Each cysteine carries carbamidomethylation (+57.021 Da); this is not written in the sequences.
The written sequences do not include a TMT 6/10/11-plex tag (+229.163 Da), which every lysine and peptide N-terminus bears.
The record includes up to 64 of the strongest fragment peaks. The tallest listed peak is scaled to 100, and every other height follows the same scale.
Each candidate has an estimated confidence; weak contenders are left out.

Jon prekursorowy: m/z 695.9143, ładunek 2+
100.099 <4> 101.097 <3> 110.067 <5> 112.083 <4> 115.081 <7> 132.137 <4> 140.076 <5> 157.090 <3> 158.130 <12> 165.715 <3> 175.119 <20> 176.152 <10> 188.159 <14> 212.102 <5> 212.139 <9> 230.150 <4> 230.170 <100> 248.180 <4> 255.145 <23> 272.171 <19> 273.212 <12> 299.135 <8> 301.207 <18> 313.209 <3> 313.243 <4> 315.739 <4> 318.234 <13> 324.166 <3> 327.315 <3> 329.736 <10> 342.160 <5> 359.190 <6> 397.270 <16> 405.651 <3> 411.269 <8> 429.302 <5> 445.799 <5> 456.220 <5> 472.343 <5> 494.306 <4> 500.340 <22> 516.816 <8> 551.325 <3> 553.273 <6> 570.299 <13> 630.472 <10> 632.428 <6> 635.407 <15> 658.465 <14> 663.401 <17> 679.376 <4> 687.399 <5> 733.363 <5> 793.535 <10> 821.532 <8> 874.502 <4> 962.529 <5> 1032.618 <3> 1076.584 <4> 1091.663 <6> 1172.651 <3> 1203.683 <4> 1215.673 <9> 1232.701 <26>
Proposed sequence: AKYPNSPR - 99%
Molecular formula: C57[13C]8H105N15[15N]2O16
Monoisotopic mass: 1389.8134 Da
Precursor error: +0.4 ppm
Intensity explained: 48%
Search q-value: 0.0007
Protein match: Beta-1,4-glucuronyltransferase 1 (B4GAT1, O43505)
Protein positions: 406-413
Species: Homo sapiens
Neutral mass: 1389.814 Da
Fragment ions: whole tag 230.170, y2-NH3 255.145, y1 175.119, y2 272.171, b1 301.207, b2 658.465, y5 570.299, a1 273.212, a3 793.535, a2 630.472, b5^2 516.816, internal PNS 299.135, b3 821.532, y5-NH3 553.273, y6 733.363, parent-NH3^2 687.399, y4-NH3 456.220, b6-H2O^2 551.325, b5 1032.618

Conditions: Sample from Homo sapiens. Conditions of this sample: material: secretome (cell culture supernatant). The protein sample was treated with trypsin for digestion. The instrument used was Q Exactive.